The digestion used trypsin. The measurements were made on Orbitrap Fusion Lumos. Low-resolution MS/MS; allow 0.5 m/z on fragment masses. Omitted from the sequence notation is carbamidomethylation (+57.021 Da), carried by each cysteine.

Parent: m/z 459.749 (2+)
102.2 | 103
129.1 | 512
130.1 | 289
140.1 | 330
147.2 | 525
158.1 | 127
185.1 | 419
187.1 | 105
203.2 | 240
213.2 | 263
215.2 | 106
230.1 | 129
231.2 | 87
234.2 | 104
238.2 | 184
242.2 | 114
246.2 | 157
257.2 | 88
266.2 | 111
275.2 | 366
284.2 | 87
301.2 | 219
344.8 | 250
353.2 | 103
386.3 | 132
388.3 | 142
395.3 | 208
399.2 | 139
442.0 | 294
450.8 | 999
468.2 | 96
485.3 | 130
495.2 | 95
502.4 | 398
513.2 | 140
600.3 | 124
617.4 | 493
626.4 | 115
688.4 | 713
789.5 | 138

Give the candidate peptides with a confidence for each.
- ETADNLKK | 99%

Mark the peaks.
102.2 = a1, 129.1 = y1-H2O, 147.2 = y1, 203.2 = a2, 213.2 = b2-H2O, 231.2 = b2, 257.2 = y2-H2O, 275.2 = y2, 284.2 = b3-H2O, 344.8 = y6++, 388.3 = y3, 395.3 = y7++, 399.2 = b4-H2O, 450.8 = precursor-H2O++, 485.3 = y4-NH3, 502.4 = y4, 513.2 = b5-H2O, 600.3 = y5-NH3, 617.4 = y5, 626.4 = b6-H2O, 688.4 = y6, 789.5 = y7

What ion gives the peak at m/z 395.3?
What appears at m/z 395.3 is y7++, namely the last 7 residues (TADNLKK), charge 2+.

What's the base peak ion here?
Peak at m/z 450.8, assigned precursor-H2O++: the whole peptide after loss of water.